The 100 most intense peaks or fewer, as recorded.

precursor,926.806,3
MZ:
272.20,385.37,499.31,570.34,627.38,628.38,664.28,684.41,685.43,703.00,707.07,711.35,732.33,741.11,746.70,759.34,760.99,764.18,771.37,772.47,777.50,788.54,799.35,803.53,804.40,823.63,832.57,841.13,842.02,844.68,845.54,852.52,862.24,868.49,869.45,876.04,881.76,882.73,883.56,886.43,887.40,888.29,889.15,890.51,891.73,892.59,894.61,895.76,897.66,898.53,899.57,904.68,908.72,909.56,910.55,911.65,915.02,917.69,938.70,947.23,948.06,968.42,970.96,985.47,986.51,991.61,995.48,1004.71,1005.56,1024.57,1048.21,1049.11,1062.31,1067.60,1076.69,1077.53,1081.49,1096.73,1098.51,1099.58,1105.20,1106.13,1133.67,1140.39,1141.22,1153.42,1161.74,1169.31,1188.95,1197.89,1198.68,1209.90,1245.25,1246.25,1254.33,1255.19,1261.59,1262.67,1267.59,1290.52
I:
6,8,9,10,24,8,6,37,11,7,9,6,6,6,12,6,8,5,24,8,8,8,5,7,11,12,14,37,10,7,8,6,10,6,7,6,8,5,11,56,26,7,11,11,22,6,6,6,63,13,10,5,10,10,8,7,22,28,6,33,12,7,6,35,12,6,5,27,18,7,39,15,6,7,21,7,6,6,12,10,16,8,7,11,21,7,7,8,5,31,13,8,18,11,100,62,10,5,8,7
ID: M[Oxidation]FM[Oxidation]DQRDPDVHIYIVDNGIVKIK
How sure: very strong, 99%
Also possible: -
Elemental formula: C123H196N32O37S2
Monoisotopic mass: 2777.3881 Da
Intensity explained: 28%
From protein: Uncharacterized protein (A0A8W8M8G1)
Neutral mass: 2777.396 Da
Interpreted peaks: b12^2 (759.34); y7 (771.37); y7+i (772.47); b6 or b13^2 (841.13); y8-H2O (868.49); y8 (886.43); y8+i (887.40); b14^2 (897.66); b15^2 (947.23); y9 (985.47); y9+i (986.51); b16^2 (1004.71); y10 (1098.51); y10+i (1099.58); y20^2 (1169.31); y11 (1261.59); y11+i (1262.67); b10 (1267.59)

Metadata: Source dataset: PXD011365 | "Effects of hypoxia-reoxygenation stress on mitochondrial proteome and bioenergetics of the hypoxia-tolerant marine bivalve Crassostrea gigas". The sample was taken from Magallana gigas. Protease used: trypsin. The fragment scans are low resolution (about ±0.5 m/z).